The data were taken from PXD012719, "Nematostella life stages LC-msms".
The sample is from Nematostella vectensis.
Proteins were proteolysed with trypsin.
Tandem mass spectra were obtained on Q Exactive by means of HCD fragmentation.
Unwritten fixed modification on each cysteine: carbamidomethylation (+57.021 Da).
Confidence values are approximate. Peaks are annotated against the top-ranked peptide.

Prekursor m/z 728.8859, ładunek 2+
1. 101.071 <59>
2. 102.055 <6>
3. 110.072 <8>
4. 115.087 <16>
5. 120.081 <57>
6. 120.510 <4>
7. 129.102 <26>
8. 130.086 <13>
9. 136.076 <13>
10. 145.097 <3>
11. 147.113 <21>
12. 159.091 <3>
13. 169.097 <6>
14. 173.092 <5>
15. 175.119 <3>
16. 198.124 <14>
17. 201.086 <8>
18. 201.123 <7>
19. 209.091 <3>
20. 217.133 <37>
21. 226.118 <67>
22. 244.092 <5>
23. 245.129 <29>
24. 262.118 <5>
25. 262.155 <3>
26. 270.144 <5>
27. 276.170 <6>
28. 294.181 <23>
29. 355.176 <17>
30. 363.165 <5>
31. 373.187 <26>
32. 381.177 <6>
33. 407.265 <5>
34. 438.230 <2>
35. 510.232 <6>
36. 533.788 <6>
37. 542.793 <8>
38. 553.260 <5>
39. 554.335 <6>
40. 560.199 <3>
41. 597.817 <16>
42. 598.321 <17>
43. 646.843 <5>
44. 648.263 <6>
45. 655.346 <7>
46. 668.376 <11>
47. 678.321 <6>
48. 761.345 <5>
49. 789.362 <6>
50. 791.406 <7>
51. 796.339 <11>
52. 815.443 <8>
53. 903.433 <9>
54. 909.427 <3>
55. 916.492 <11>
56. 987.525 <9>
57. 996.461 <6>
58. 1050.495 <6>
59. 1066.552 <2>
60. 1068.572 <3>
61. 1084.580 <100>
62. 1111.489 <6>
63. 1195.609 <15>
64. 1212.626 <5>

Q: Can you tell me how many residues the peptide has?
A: 12 amino acid residues.

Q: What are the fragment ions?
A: 101.07 = immonium Q; 120.08 = immonium F; 129.10 = y(1)-H2O; 130.09 = y(1)-NH3; 145.10 = AT-CO internal; 147.11 = y(1); 169.10 = PA internal; 173.09 = AT internal; 198.12 = PQ-CO internal; 217.13 = a(2); 226.12 = PQ internal; 245.13 = b(2); 262.12 = FN internal; 270.14 = PAT internal; 276.17 = y(2)-H2O; 294.18 = y(2); 355.18 = b(3)-H2O; 363.17 = TFN internal; 373.19 = b(3); 407.27 = y(3); 510.23 = TFNF internal; 533.79 = y(9)-H2O^2+; 542.79 = y(9)^2+; 554.34 = y(4); 597.82 = y(10)-H2O^2+; 598.32 = y(10)-H2O^2+ 13C; 646.84 = y(11)-NH3^2+; 655.35 = y(11)^2+; 668.38 = y(5); 678.32 = PATFNF internal; 815.44 = y(6); 903.43 = b(8); 916.49 = y(7); 987.53 = y(8); 1050.50 = b(9); 1084.58 = y(9); 1195.61 = y(10)-NH3

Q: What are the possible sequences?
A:
- FPQPATFNFLFK (confidence 99%)

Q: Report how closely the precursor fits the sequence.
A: theoretical_mz=728.8848; error=+1.5 ppm.

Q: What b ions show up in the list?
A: b2, b3, b8 and b9.